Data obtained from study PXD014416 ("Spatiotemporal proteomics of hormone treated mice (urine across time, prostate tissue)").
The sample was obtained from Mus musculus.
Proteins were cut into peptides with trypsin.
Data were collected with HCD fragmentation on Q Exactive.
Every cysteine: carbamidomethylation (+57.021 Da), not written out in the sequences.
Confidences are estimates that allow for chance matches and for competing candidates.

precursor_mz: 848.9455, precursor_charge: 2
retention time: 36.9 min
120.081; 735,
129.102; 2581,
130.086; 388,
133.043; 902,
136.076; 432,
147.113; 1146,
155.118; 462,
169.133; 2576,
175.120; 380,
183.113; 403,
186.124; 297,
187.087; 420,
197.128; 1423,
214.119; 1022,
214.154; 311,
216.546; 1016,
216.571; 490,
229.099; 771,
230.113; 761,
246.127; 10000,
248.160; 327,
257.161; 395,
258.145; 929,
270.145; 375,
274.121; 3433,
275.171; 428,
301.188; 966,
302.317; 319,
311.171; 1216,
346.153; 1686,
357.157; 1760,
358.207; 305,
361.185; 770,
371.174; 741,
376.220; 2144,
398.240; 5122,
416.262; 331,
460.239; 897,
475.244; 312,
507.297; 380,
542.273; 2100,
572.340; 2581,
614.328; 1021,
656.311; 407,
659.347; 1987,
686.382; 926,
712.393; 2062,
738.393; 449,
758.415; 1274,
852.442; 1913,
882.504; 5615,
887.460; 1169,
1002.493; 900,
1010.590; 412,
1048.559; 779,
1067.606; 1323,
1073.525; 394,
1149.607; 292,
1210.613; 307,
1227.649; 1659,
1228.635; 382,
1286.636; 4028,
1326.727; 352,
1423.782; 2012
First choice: CLPVCGKPVNPVTQK [99%]
Modified residues: only the fixed ones
Calculated monoisotopic mass: 1695.8800 Da
Explained intensity: 64%
Cleavages seen: 10 of 14
Residues whose order the peaks leave open: C1-L2, C5-G6, P8-V9, P11-V12
Marked peaks: y1-H2O 129.102; y1-NH3 130.086; a1 133.043; y1 147.113; PV-CO internal 169.133; GK internal 186.124; PV internal 197.128; VN internal 214.119; TQ internal 230.113; a2 246.127; y2-H2O 257.161; y2-NH3 258.145; b2 274.121; y2 275.171; PVN internal 311.171; CGK internal 346.153; PVC internal 357.157; y3-H2O 358.207; b3 371.174; y3 376.220; PVCGK internal 542.273; y5 572.340; y11++ 614.328; y6 686.382; y13++ 712.393; y8 882.504; y9 1010.590; y11-NH3 1210.613; y11 1227.649; y12 1326.727; y13 1423.782